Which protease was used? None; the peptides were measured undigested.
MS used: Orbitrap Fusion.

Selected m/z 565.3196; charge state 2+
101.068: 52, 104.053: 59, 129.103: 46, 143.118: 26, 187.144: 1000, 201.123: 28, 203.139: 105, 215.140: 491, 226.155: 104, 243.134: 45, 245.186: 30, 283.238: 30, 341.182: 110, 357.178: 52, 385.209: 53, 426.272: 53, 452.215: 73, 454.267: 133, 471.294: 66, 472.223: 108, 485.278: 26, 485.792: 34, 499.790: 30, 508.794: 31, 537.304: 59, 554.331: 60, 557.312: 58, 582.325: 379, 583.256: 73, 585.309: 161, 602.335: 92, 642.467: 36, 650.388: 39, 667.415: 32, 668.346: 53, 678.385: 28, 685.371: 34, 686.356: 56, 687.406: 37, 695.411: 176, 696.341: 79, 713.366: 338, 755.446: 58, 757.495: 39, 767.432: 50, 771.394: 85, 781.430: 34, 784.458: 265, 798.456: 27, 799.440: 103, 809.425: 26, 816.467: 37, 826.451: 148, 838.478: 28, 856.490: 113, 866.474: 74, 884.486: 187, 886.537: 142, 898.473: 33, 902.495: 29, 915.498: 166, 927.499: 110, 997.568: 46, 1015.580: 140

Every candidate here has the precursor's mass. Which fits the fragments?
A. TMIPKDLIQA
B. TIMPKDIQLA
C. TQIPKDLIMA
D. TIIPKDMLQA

B, that is, TIMPKDIQLA.

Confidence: confident
Marked peaks: 104.053 is imm M | 187.144 is a2 | 203.139 is y2 | 215.140 is b2 | 341.182 is PKD internal | 357.178 is DIQ internal | 426.272 is y4-H2O | 454.267 is PKDI internal | 472.223 is MPKD internal | 582.325 is PKDIQ internal | 668.346 is b6-H2O | 686.356 is b6 | 687.406 is y6 | 695.411 is PKDIQL internal | 767.432 is y7-NH3 | 781.430 is b7-H2O | 784.458 is y7 | 799.440 is b7 | 898.473 is y8-NH3 | 915.498 is y8 | 927.499 is b8
Further peaks fit a co-eluting peptide: IEEDRKLLI/2 at m/z 564.84, with 243.134 is b2 | 245.186 is y2 | 642.467 is y5 | 757.495 is y6 | 884.486 is b7 | 886.537 is y7 | 997.568 is b8 | 1015.580 is y8